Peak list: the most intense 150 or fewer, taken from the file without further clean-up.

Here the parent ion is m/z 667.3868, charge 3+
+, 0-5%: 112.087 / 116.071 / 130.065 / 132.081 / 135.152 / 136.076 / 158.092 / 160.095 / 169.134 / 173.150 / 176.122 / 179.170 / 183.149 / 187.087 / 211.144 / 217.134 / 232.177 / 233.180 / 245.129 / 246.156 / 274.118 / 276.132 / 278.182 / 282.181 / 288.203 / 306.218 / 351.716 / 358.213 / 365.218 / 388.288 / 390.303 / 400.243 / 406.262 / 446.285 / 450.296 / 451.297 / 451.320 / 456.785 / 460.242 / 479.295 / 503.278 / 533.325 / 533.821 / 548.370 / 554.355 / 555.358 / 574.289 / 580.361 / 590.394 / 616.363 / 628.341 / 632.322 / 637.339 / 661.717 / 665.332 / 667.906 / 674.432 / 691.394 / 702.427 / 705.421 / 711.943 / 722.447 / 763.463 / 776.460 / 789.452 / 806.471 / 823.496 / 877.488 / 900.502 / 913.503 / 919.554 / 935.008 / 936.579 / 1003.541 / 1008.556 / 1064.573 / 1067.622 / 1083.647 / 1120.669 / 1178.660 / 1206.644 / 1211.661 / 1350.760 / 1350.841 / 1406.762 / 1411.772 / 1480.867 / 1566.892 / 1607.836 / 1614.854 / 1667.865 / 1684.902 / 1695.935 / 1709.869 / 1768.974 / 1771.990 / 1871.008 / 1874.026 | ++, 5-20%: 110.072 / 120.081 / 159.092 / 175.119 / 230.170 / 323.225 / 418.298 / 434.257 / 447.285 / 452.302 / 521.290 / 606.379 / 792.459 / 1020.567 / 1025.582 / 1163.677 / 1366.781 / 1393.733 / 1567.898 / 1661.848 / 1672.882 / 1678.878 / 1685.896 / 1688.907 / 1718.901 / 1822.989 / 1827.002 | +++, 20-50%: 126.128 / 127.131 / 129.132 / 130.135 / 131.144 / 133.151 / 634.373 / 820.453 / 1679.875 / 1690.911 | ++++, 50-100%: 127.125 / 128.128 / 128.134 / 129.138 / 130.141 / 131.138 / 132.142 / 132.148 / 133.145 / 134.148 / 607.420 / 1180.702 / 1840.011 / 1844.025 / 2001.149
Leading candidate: [TMTpro]-ESLWPFLTDK[TMTpro]R (confidence 99%)
Formula: C81[13C]14H148N18[15N]4O24 | Theoretical neutral mass: 1999.1388 Da | Precursor error: -0.1 ppm | Intensity explained: 68% | Cleavages seen: 10 of 10 | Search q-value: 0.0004 | Organism: Python bivittatus | Precursor neutral mass: 1999.139 Da
Fragment annotation:
132.148: tag reporter
607.420: y2+
128.128: tag reporter
1180.702: y7+
133.145: tag reporter
131.138: tag reporter
134.148: tag reporter
132.142: tag reporter
128.134: tag reporter
129.138: tag reporter
127.125: tag reporter
130.141: tag reporter
131.144: tag reporter
129.132: tag reporter
133.151: tag reporter
130.135: tag reporter
127.131: tag reporter
126.128: tag reporter
634.373: b3+
820.453: b4+
159.092: imm W
1366.781: y8+
521.290: b2+
434.257: b1+
175.119: y1+
120.081: imm F
792.459: a4+
1393.733: b9+
606.379: a3+
1163.677: y7-NH3+
1083.647: y6+
722.447: y3+
823.496: y4+
936.579: y5+
616.363: b3-H2O+
806.471: y4-NH3+
1566.892: y10+
590.394: y2-NH3+
1064.573: b6+
160.095: imm W M+1
406.262: a1+
705.421: y3-NH3+
574.289: int(PFLTD)
661.717: precursor-NH3+++
158.092: y1-NH3+
112.087: imm R-NH3
503.278: b2-H2O+
358.213: int(PFL)
533.325: y6-H2O++
135.152: tag reporter
176.122: y1+ M+1
919.554: y5-NH3+

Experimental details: Sample from Python bivittatus. Recorded for this sample: material: heart ventricle tissue; mixed: pooled feeding timepoints (TMT multiplex). enzyme=trypsin. The experiment used Q Exactive HF-X as its mass spectrometer. Multiply charged fragments may be listed at their singly charged m/z, since the data were charge-deconvoluted.